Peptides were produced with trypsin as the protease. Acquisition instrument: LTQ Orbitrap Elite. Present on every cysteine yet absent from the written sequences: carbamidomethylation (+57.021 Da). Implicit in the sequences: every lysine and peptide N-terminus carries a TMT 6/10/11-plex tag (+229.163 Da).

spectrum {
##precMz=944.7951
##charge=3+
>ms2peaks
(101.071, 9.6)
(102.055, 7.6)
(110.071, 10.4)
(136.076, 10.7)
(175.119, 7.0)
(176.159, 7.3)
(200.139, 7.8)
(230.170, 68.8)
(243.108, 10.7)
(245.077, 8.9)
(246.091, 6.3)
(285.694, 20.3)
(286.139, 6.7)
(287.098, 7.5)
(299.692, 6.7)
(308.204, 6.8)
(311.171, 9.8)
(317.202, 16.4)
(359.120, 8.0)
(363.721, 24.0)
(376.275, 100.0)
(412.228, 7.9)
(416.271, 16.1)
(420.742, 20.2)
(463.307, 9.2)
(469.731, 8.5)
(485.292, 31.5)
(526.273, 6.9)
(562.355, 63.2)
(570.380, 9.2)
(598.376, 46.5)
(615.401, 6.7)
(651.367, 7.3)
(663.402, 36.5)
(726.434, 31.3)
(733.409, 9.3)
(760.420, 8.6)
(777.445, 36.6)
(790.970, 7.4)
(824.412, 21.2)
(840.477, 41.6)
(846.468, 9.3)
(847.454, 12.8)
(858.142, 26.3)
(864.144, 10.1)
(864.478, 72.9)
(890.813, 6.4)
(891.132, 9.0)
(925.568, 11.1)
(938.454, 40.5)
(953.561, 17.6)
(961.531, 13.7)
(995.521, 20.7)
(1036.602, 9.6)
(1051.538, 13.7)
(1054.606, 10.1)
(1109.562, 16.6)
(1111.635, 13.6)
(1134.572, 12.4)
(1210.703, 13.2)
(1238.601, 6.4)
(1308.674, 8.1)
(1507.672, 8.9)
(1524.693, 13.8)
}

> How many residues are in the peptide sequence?
21 residues.

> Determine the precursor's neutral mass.
2831.363 Da, calculated as (m/z − 1.00728) × 3.

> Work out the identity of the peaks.
376.28 [y(1)+], 562.36 [y(2)+], 663.40 [y(3)+], 777.45 [y(4)+], 864.48 [y(5)+], 995.52 [y(6)+], 1109.56 [y(7)+], 1238.60 [y(8)+], 1524.69 [y(11)+], 317.20 [b(1)+], 416.27 [b(2)+], 824.41 [b(5)+], 938.45 [b(6)+], 1051.54 [b(7)+], 1308.67 [b(10)+], 760.42 [y(4)-NH3+], 846.47 [y(5)-H2O+], 847.45 [y(5)-NH3+], 1507.67 [y(11)-NH3+], 485.29 [b(3)-H3PO4+], 598.38 [b(4)-H3PO4+], 726.43 [b(5)-H3PO4+], 840.48 [b(6)-H3PO4+], 953.56 [b(7)-H3PO4+], 1054.61 [b(8)-H3PO4+], 1134.57 [b(8)-H2O+], 1111.64 [b(9)-H3PO4+], 1210.70 [b(10)-H3PO4+], 243.11 [internal QN], 245.08 [internal DE], 246.09 [internal NM], 287.10 [internal GND], 359.12 [internal NDE], 101.07 [immonium Q], 102.06 [immonium E], 230.17 [intact tag]

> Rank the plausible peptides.
SVS[Phospho]IQNITGVGNDENMSNTWK
Est. probability: 99%
Could also be: none in contention

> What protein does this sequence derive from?
A-kinase anchor protein 13 (Akap13, F1M3G7), residues 1866 to 1886.